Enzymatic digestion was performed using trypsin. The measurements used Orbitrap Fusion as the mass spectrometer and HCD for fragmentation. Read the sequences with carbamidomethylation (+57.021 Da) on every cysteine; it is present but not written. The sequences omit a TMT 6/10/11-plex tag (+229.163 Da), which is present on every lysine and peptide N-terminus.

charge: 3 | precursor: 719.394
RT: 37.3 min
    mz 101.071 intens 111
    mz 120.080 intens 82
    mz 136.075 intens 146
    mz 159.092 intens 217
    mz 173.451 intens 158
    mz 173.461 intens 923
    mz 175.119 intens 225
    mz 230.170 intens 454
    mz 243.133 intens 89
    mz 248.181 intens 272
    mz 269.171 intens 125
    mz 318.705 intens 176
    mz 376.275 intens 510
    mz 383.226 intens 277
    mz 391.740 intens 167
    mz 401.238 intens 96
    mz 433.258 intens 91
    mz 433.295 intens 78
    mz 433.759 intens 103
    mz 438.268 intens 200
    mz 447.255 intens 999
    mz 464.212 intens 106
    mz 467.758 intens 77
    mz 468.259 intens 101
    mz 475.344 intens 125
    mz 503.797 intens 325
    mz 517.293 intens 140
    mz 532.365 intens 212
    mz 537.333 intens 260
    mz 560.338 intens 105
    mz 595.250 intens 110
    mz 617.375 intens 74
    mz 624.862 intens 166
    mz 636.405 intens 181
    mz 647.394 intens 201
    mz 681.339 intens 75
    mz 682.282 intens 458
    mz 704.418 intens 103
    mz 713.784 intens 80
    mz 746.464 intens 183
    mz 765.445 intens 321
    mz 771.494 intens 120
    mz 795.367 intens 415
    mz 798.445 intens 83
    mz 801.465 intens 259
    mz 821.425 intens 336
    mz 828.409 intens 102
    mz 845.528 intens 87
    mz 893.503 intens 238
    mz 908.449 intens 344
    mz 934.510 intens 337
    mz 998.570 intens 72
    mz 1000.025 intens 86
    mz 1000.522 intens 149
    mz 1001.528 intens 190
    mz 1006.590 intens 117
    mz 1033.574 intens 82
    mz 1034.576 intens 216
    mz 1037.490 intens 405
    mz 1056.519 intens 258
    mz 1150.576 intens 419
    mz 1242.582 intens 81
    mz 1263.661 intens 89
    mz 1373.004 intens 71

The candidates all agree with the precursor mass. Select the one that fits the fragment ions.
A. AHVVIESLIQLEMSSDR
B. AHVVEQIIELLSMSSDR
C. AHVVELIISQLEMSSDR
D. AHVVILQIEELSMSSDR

B
Compare the matched b and y ions: 8 for A, 22 for B, 10 for C and 10 for D.

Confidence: 0.99
Labelled peaks: [(101.071, "immonium Q"), (175.119, "y1"), (230.170, "tag ion"), (243.133, "int IE"), (269.171, "b3(2+)"), (318.705, "b4(2+)"), (383.226, "b5(2+)"), (438.268, "b2"), (447.255, "b6(2+)"), (464.212, "y4"), (503.797, "b7(2+)"), (537.333, "b3"), (560.338, "b8(2+)"), (595.250, "y5"), (624.862, "b9(2+)"), (636.405, "b4"), (682.282, "y6"), (765.445, "b5"), (795.367, "y7"), (893.503, "b6"), (908.449, "y8"), (1006.590, "b7"), (1037.490, "y9"), (1150.576, "y10"), (1263.661, "y11")]